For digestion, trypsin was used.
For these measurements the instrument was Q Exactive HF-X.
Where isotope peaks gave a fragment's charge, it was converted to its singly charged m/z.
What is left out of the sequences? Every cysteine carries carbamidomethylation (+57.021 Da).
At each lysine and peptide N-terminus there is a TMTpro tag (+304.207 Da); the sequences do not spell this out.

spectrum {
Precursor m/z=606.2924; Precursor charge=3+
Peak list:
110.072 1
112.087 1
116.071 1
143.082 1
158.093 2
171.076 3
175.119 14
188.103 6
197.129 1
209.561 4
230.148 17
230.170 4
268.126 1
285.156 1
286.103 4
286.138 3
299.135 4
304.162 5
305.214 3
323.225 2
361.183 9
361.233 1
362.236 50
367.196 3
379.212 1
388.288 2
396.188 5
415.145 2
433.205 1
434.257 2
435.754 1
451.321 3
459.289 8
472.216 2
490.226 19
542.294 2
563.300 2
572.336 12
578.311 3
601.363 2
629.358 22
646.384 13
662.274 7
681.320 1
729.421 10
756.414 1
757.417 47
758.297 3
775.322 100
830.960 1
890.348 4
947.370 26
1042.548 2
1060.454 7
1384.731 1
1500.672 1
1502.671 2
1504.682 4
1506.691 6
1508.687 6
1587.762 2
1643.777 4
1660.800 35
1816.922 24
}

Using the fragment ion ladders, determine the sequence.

Precursor: m/z 606.2924; charge: 3+; neutral mass: 1815.855 Da.

y series, C-terminal residue first, counted from water plus a proton (19.018):
y1 175.119: +156.101 = R
y2 304.162: +129.043 = E
y3 361.183: +57.021 = G
y4 490.226: +129.043 = E
y6 662.274: +172.048 = possibly D + G (order not shown)
y7 775.322: +113.048 = P(+15.99)
y8 890.348: +115.026 = D
y9 947.370: +57.022 = G
y10 1060.454: +113.084 = L/I
Delta mass, final y ion to intact peptide (MH+): 756.41 = an unassigned stretch

From the N-terminus, the b series, with one proton (1.007) as its origin:
b1 362.236: +361.229 = G with the terminal +304.21
b2 459.289: +97.053 = P
b3 572.336: +113.047 = P(+15.99)
b4 629.358: +57.022 = G
b5 757.417: +128.059 = Q
b 1042.548: +285.131 = possibly E + R, or V + W (order not shown)

So far the sequence reads GPP(ox)GQLGDP(ox)[gap 172.048]EGER, with masses in place of the unread parts. L is written for L/I.

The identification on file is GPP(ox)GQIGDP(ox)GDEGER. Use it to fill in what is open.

GD accounts for the 172.048 gap (calc. 172.048).
Total: 1815.856 Da calculated, 1815.855 Da from the precursor.

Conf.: probable, 90%
Fragment ions:
- y1+ +R, 175.119
- y2+ +E, 304.162
- y3+ +G, 361.183
- y4+ +E, 490.226
- y6+ +GD, 662.274
- y7+ +P(ox), 775.322
- y8+ +D, 890.348
- y9+ +G, 947.370
- y10+ +I, 1060.454
- b1+ +G, 362.236
- b2+ +P, 459.289
- b3+ +P(ox), 572.336
- b4+ +G, 629.358
- b5+ +Q, 757.417
- b8+ +IGD, 1042.548
- y1-NH3+, 158.093
- y4-H2O+, 472.216
- y7-NH3+, 758.297
- a4+, 601.363
- a5+, 729.421
- internal-P(ox)G-CO, 143.082
- internal-P(ox)G, 171.076
- internal-GDP(ox), 286.103
- internal-IGD, 286.138
- internal-P(ox)GQ, 299.135
- internal-PP(ox)GQ, 396.188
- internal-P(ox)GDE, 415.145
- immonium R-NH3, 112.087
- tag ion, 305.214